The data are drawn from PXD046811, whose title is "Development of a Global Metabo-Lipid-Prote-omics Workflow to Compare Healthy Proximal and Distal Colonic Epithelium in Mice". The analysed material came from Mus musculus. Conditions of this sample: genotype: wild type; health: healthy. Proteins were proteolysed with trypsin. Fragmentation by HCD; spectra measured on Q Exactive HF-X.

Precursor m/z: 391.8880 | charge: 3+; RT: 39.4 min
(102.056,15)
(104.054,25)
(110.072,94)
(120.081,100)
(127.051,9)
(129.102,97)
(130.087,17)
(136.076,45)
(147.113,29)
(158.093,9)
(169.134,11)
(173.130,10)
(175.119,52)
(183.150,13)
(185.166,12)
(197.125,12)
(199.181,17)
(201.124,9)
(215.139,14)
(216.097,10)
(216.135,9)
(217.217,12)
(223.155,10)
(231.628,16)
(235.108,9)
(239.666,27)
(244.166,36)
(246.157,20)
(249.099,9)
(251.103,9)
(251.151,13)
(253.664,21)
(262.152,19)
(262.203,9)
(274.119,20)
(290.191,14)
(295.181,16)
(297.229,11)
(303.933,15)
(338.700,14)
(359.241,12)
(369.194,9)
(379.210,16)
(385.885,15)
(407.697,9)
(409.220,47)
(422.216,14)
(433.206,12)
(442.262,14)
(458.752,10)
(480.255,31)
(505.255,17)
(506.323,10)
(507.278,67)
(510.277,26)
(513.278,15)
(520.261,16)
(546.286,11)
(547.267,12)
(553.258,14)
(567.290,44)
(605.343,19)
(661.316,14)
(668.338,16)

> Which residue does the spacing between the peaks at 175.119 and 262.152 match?
The observed gap, 87.033, agrees with the residue mass of serine (S), 87.032.

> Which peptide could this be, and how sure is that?
HRVLTSAFSR
Match confidence: 0.99

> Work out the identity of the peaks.
imm H = 110.072, imm F = 120.081, y(1)-NH3 = 158.093, y(1) = 175.119, b(3) 2+ = 197.125, y(4)-H2O 2+ = 231.628, b(4) 2+ = 253.664, y(2) = 262.152, b(5)-H2O 2+ = 295.181, b(6)-H2O 2+ = 338.700, precursor-H2O 3+ = 385.885, y(3) = 409.220, y(4) = 480.255, b(4) = 506.323, y(5) = 567.290, y(6) = 668.338

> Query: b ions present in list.
b3 and b4.

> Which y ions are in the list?
y1, y2, y3, y4, y5 and y6.